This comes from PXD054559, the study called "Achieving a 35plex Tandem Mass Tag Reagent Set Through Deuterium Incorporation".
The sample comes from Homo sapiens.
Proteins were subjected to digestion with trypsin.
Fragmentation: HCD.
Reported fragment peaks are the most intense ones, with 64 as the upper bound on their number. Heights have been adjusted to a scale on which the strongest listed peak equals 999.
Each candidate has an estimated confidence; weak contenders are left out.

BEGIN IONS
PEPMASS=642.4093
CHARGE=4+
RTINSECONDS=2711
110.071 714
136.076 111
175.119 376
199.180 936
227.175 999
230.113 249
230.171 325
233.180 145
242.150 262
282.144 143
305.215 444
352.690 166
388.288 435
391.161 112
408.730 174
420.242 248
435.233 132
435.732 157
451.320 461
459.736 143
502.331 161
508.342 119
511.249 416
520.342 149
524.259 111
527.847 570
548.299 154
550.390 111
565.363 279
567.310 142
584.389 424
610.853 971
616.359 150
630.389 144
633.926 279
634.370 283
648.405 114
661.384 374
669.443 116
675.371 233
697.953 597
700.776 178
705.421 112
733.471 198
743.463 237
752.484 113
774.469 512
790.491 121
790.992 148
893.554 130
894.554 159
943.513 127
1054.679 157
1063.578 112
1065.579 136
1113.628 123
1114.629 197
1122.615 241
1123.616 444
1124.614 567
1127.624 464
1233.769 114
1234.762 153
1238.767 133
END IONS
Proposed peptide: ILLQSK[TMTpro]NAGAVIGK[TMTpro]GGK[TMTpro]
Match confidence: 0.99
Could also be: none
PTMs: a TMTpro tag on K6, a TMTpro tag on K14 and a TMTpro tag on K17 | Elemental formula: C97[13C]21H207N25[15N]6O30 | Share of listed intensity explained: 36% | Backbone bonds with an ion: 11 of 16 | Taxon: Homo sapiens | Neutral mass: 2565.608 Da | Residues the ladder does not order: L3-K6, G13-K14
Ion assignments: b2+ at 227.175, a2+ at 199.180, y9++ at 697.953, y5++ at 527.847, y1+ at 451.320, whole tag at 305.215, y6++ at 584.389, y7++ at 633.926, y3+ at 565.363, y10++ at 733.471, y5+ at 1054.679, y11++ 13C at 790.992, int(QSK[TMTpro]-H2O) at 630.389, y11++ at 790.491, y2+ at 508.342, y8++ at 669.443, int(QSK[TMTpro]) at 648.405, int(SK[TMTpro]NA) at 705.421